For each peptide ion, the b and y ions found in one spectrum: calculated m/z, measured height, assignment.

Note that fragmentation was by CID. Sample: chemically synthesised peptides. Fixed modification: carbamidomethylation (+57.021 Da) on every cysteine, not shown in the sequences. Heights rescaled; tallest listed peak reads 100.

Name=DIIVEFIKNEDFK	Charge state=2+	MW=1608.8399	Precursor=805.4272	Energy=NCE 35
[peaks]
229.118 [2.6] [b2]
294.181 [43.4] [y2]
342.202 [25.0] [b3]
409.208 [8.1] [y3]
441.271 [8.5] [b4]
447.240 [1.0] [y7^2]
520.774 [4.6] [y8^2]
536.805 [0.9] [b9^2]
538.251 [6.2] [y4]
570.313 [15.6] [b5]
585.295 [12.1] [y9^2]
601.327 [2.7] [b10^2]
634.830 [35.5] [y10^2]
652.294 [40.5] [y5]
691.372 [54.3] [y11^2]
717.382 [26.9] [b6]
732.374 [2.0] [b12^2]
747.914 [21.5] [y12^2]
780.389 [49.4] [y6]
830.466 [16.1] [b7]
893.473 [33.6] [y7]
958.561 [1.9] [b8]
1040.541 [51.9] [y8]
1072.604 [8.0] [b9]
1169.584 [58.3] [y9]
1201.646 [14.3] [b10]
1268.652 [38.9] [y10]
1316.673 [100.0] [b11]
1381.736 [4.7] [y11]
1463.742 [8.1] [b12]

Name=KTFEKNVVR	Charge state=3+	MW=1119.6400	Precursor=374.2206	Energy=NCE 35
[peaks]
175.119 [12.8] [y1]
187.132 [1.5] [y3^2]
189.113 [0.1] [b3^2]
230.150 [1.4] [b2]
244.153 [10.0] [y4^2]
253.634 [0.1] [b4^2]
274.187 [28.9] [y2]
308.200 [12.1] [y5^2]
317.682 [2.0] [b5^2]
372.722 [0.1] [y6^2]
373.256 [2.4] [y3]
374.703 [0.2] [b6^2]
377.218 [0.5] [b3]
424.237 [4.3] [b7^2]
446.256 [26.5] [y7^2]
473.771 [3.0] [b8^2]
487.299 [32.6] [y4]
496.780 [100.0] [y8^2]
506.261 [5.4] [b4]
615.394 [3.4] [y5]
634.356 [8.3] [b5]
744.436 [2.6] [y6]
748.399 [0.1] [b6]
891.505 [0.1] [y7]

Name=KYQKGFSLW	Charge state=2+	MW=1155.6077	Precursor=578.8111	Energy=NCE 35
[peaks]
205.097 [50.0] [y1]
292.166 [27.6] [b2]
303.174 [3.0] [b5^2]
318.181 [22.4] [y2]
369.203 [2.5] [y6^2]
376.708 [7.6] [b6^2]
405.213 [11.9] [y3]
420.224 [31.4] [b3]
433.232 [4.7] [y7^2]
476.766 [71.9] [b8^2]
514.764 [6.8] [y8^2]
548.319 [47.6] [b4]
552.282 [7.8] [y4]
605.341 [7.7] [b5]
609.303 [3.9] [y5]
737.398 [32.6] [y6]
752.409 [44.9] [b6]
839.441 [27.9] [b7]
865.457 [29.3] [y7]
952.525 [90.4] [b8]
1028.520 [100.0] [y8]

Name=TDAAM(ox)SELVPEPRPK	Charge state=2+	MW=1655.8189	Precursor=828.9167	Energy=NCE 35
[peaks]
244.166 [1.3] [y2]
288.119 [0.7] [b3]
359.156 [1.2] [b4]
400.267 [0.8] [y3]
468.287 [1.0] [y8^2]
497.319 [32.4] [y4]
506.192 [2.3] [b5]
576.325 [1.2] [y10^2]
593.224 [0.9] [b6]
626.362 [2.5] [y5]
685.361 [2.9] [y12^2]
707.338 [1.2] [b13^2]
720.879 [30.4] [y13^2]
722.266 [22.5] [b7]
723.415 [100.0] [y6]
755.864 [1.9] [b14^2]
778.393 [1.5] [y14^2]
822.483 [12.5] [y7]
835.350 [2.5] [b8]
934.419 [16.4] [b9]
935.567 [18.4] [y8]
1031.471 [0.5] [b10]
1064.610 [3.4] [y9]
1151.642 [7.3] [y10]
1160.514 [5.5] [b11]
1257.567 [0.2] [b12]
1298.677 [1.3] [y11]
1369.714 [0.3] [y12]
1413.668 [7.2] [b13]
1440.752 [0.1] [y13]
1510.721 [0.3] [b14]

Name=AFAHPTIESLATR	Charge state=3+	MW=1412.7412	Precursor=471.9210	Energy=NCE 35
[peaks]
174.106 [1.5] [y3^2]
175.119 [4.0] [y1]
214.108 [0.1] [b4^2]
219.113 [9.3] [b2]
230.648 [5.0] [y4^2]
262.634 [0.2] [b5^2]
274.164 [13.6] [y5^2]
276.167 [19.2] [y2]
290.150 [0.8] [b3]
313.158 [1.7] [b6^2]
338.685 [6.4] [y6^2]
347.204 [100.0] [y3]
369.700 [13.2] [b7^2]
395.227 [1.4] [y7^2]
427.209 [5.3] [b4]
434.222 [43.2] [b8^2]
445.751 [1.0] [y8^2]
460.288 [48.2] [y4]
477.738 [11.7] [b9^2]
494.277 [6.6] [y9^2]
534.280 [37.6] [b10^2]
547.320 [42.0] [y5]
562.807 [1.9] [y10^2]
569.798 [13.5] [b11^2]
598.325 [38.4] [y11^2]
620.322 [3.8] [b12^2]
625.309 [4.2] [b6]
671.859 [5.4] [y12^2]
676.362 [9.8] [y6]
738.393 [16.3] [b7]
789.446 [0.7] [y7]
867.436 [13.6] [b8]
890.494 [0.1] [y8]
954.468 [9.4] [b9]
987.547 [1.3] [y9]
1067.552 [0.3] [b10]
1138.589 [0.1] [b11]